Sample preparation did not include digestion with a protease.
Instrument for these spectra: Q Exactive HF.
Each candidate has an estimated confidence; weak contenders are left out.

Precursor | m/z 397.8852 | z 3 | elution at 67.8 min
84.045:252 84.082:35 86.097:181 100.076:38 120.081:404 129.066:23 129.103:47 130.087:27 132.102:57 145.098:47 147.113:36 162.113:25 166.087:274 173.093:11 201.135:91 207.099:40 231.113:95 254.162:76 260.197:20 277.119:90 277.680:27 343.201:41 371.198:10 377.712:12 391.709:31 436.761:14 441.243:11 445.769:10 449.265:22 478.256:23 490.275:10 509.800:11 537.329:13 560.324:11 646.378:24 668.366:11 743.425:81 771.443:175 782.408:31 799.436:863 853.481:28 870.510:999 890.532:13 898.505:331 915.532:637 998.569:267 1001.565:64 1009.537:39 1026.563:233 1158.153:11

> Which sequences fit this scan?
RQRLMNVQF
Match confidence: almost certain

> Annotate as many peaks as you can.
870.510 a7
799.436 b6
120.081 F immonium
898.505 b7
166.087 y1
998.569 a8
84.045 Q-NH3 immonium
1026.563 b8
86.097 L/I immonium
771.443 a6
277.119 y2-NH3
343.201 b5^2
1009.537 b8-NH3
782.408 b6-NH3
391.709 b6-NH3^2
277.680 b4^2
537.329 b4-NH3
441.243 b7-NH3^2
668.366 b5-NH3

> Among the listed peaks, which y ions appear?
y1.